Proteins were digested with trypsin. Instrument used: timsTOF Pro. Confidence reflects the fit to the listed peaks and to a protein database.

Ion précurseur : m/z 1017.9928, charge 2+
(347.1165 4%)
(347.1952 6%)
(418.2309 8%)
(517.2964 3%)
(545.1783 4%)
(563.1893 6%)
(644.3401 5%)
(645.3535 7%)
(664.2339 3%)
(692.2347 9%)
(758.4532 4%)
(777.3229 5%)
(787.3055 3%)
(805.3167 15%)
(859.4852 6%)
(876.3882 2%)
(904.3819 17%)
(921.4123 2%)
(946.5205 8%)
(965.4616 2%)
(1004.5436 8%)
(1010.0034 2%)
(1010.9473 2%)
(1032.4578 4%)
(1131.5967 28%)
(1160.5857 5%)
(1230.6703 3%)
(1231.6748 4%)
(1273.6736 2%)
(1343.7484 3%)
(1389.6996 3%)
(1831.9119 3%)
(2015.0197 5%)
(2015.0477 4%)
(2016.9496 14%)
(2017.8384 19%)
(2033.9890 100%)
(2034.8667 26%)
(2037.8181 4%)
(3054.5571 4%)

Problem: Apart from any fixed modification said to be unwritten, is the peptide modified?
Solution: Modified: yes (carbamidomethylation on C1).

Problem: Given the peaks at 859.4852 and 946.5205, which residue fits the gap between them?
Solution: Spacing 87.0353 -> serine (S), residue mass 87.0320.

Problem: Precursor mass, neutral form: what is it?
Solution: First m/z − 1.00728, then × 2: 2033.971 Da.

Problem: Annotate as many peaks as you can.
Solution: 347.1952 is y3+ +EAK, 418.2309 is y4+ +A, 517.2964 is y5+ +V, 645.3535 is y6+ +Q, 859.4852 is y8+ +TI, 946.5205 is y9+ +S, 1131.5967 is y11+ +QG, 1230.6703 is y12+ +V, 1343.7484 is y13+ +L, 347.1165 is b2+ +C[Carbamidomethyl]W, 563.1893 is b4+ +SE, 692.2347 is b5+ +E, 805.3167 is b6+ +L, 904.3819 is b7+ +V, 1032.4578 is b8+ +Q, 545.1783 is b4-H2O+, 787.3055 is b6-H2O+, 664.2339 is a5+, 777.3229 is a6+, 876.3882 is a7+, 1231.6748 is y12+ iso1

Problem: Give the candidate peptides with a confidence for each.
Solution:
  C[Carbamidomethyl]WSEELVQGSTIQVAEAK, probability 99%